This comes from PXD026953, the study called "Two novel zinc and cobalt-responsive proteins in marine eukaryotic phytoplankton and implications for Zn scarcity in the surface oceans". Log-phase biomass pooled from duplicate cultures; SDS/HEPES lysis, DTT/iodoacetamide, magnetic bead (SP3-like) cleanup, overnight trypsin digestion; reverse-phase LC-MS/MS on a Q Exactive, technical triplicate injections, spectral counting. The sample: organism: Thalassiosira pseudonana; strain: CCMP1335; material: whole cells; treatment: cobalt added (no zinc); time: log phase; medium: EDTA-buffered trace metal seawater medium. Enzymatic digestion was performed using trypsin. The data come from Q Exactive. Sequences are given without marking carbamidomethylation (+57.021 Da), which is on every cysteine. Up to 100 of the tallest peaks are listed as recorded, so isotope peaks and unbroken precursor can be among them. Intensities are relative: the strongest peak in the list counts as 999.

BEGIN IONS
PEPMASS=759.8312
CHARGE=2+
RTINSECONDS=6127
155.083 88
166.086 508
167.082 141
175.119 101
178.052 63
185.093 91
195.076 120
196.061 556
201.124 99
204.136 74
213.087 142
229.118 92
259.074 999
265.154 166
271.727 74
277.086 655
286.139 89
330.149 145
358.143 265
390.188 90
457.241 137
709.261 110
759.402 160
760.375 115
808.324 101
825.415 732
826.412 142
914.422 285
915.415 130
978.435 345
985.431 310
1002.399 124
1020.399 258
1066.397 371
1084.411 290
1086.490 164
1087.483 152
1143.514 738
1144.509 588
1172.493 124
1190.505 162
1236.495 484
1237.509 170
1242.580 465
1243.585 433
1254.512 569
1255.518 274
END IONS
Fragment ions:
  155.08 PG internal
  166.09 y1
  213.09 b2-CH4SO
  259.07 b2-H2O
  265.15 y2
  277.09 b2
  358.14 b3-H2O
  825.42 y8
  826.41 y8 M+1
  1066.40 b10-H2O
  1084.41 b10
  1086.49 y10
  1143.51 y11
  1144.51 y11 M+1
  1236.50 b12-H2O
  1242.58 y12
  1243.59 y12 M+1
  1254.51 b12
  1255.52 b12 M+1
Hits:
- EM[Oxidation]VGTCPGVDLGVF with a sodium ion in place of a proton (+21.982 Da) (unlocalised) (0.90)
From protein: Uncharacterized protein (THAPSDRAFT_24077, B8C8P1)
Precursor neutral mass: 1517.648 Da